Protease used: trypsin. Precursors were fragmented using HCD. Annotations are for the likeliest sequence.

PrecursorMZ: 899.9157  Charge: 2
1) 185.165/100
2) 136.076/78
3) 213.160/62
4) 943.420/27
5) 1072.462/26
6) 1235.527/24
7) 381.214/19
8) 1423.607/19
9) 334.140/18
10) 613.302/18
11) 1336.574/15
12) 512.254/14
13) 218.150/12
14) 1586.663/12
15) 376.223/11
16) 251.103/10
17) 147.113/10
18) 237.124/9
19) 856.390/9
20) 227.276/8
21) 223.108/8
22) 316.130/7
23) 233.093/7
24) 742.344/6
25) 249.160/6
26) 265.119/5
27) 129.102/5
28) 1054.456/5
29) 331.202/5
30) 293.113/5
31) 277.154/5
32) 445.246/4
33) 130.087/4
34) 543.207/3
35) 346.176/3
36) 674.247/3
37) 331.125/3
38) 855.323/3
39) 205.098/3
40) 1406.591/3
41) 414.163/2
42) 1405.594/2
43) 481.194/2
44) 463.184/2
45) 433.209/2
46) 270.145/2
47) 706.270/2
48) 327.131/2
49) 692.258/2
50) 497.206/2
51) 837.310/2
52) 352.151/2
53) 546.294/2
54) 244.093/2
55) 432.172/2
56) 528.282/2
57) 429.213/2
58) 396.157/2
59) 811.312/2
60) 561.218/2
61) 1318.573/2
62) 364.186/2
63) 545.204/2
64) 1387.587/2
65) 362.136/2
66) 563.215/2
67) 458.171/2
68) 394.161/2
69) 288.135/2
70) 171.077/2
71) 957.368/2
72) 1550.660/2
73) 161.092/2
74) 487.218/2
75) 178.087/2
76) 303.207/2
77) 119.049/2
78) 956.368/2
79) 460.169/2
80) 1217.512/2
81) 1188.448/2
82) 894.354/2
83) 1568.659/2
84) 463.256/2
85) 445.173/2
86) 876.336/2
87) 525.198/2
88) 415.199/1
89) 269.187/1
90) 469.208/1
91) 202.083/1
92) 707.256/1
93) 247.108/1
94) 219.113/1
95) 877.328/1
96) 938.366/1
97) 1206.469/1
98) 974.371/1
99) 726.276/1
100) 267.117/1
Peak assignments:
- y1, 147.113
- y2, 218.150
- y3, 381.214
- y4, 512.254
- y5, 613.302
- y6, 742.344
- y7, 856.390
- y8, 943.420
- y9, 1072.462
- y10, 1235.527
- y11, 1336.574
- y12, 1423.607
- y13, 1586.663
- b2, 213.160
- b3, 376.223
- b4, 463.256
- y1-18, 129.102
- y1-17, 130.087
- y3-17, 364.186
- y9-18, 1054.456
- y10-18, 1217.512
- y11-18, 1318.573
- y12-18, 1405.594
- y12-17, 1406.591
- y13-18, 1568.659
- b4-18, 445.246
- b5-18, 546.294
- a2, 185.165
- internal SN, 202.083
- internal YS-28, 223.108
- internal YS-18, 233.093
- internal TY-28, 237.124
- internal NE, 244.093
- internal TY-18, 247.108
- internal IY-28, 249.160
- internal YS, 251.103
- internal TY, 265.119
- internal IY, 277.154
- internal YE, 293.113
- internal ESN, 331.125
- internal YST-18, 334.140
- internal YST, 352.151
- internal ETM, 362.136
- internal TYE, 394.161
- internal TMY, 396.157
- internal SNET, 432.172
- internal ESNE, 460.169
- internal STYE, 481.194
- Y immonium, 136.076
ID: VIYSTYESNETMYAK, high
Mods: none | Formula: C80H119N17O28S | Calculated monoisotopic mass: 1797.8131 Da | Error: +2.1 ppm | Backbone bonds with an ion: 13 of 14 | Order taken from the database: V1-I2